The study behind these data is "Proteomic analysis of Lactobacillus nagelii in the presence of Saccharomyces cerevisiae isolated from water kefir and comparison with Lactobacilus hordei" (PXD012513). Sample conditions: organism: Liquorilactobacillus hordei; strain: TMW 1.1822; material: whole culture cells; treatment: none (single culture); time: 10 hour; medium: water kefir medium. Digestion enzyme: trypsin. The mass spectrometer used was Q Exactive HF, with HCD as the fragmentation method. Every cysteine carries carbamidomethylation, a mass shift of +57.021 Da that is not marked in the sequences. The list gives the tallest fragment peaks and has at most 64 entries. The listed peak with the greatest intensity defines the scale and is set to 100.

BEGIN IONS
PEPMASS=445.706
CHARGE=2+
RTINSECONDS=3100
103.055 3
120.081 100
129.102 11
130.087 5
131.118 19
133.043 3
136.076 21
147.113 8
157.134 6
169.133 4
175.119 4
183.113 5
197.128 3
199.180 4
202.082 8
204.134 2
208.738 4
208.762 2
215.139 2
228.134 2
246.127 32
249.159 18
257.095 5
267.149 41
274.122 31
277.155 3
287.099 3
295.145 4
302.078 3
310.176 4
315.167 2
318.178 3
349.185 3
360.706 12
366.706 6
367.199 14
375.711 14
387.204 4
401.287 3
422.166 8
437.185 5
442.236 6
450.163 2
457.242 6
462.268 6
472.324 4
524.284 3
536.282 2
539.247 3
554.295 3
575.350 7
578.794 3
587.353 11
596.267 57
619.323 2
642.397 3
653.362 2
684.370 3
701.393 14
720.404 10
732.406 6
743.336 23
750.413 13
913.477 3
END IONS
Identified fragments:
120.081: imm(F)
129.102: y1-H2O
130.087: y1-NH3
136.076: imm(Y)
147.113: y1
267.149: a2
287.099: int(GGDG)
295.145: b2
310.176: y2
349.185: y3-H2O
367.199: y3
539.247: y5
596.267: y6
743.336: y7
Top candidate: FFGGDGYK
ID confidence: 99%
Alternatives: none close
Mods: none
Bond coverage: 6 of 7
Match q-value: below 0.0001
Measured neutral mass: 889.397 Da
Order not shown by the fragments: G4-D5